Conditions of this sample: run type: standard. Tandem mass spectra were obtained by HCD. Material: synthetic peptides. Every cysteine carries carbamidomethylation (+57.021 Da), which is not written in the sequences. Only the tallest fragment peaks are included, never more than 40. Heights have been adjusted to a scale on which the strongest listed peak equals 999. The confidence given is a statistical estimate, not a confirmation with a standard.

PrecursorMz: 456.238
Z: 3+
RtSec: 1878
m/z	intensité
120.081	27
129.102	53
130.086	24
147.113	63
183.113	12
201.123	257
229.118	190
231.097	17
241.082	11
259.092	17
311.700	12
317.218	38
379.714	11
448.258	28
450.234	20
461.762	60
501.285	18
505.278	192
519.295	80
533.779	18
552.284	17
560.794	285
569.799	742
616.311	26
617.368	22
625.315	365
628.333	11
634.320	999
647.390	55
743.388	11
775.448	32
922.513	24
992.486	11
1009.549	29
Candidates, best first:
#1 VEESFQKAMGLK (99%)
Molecular formula: C60H99N15O19S; Calculated monoisotopic mass: 1365.6962 Da; Explained intensity: 96%; Observed mass: 1365.692 Da
Annotation: 120.08 imm. F, 129.10 y1-H2O, 130.09 y1-NH3, 147.11 y1, 201.12 a2, 229.12 b2, 231.10 int(EE-CO), 241.08 int(EE-H2O), 259.09 int(EE), 317.22 y3, 379.71 y7-NH3++, 448.26 y4, 450.23 precursor-H2O+++, 461.76 y8++, 505.28 y9++, 519.30 y5, 560.79 y10-H2O++, 569.80 y10++, 625.32 y11-H2O++, 634.32 y11++, 647.39 y6, 775.45 y7, 922.51 y8, 1009.55 y9